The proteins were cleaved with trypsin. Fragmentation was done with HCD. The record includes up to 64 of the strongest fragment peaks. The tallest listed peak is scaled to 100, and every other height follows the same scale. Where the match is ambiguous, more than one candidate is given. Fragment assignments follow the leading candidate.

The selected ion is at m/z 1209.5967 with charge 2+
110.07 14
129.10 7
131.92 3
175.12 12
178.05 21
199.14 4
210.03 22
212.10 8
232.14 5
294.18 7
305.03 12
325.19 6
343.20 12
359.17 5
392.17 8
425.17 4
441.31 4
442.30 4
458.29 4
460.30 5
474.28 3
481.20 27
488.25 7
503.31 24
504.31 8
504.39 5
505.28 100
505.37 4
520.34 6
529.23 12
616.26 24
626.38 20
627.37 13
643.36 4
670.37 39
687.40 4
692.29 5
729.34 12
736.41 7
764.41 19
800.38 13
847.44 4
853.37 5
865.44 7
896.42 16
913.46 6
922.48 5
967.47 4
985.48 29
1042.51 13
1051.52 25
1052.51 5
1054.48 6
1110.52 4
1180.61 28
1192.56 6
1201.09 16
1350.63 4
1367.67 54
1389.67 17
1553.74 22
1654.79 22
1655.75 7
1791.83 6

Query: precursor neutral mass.
It is 2417.179 Da, since (m/z − 1.00728) × 2 gives that value.

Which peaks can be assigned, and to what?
[(175.12, "y1"), (232.14, "y2"), (392.17, "y3"), (529.23, "y4"), (616.26, "y5"), (729.34, "y6"), (800.38, "y7"), (913.46, "y8"), (1042.51, "y9"), (1367.67, "y12"), (1553.74, "y14"), (1654.79, "y15"), (1791.83, "y16"), (896.42, "y16^2+"), (1110.52, "y21^2+"), (199.14, "b2"), (343.20, "b4"), (764.41, "b8"), (865.44, "b9"), (922.48, "b10"), (1051.52, "b11"), (1350.63, "y12-NH3"), (325.19, "b4-H2O"), (847.44, "b9-H2O"), (736.41, "a8"), (1201.09, "prec-NH3^2+"), (425.17, "int. HTGE"), (110.07, "immonium H")]

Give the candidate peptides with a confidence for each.
VVGSVGQHTGEPVEELALSHC[+57.0215]GR, near certain, 99%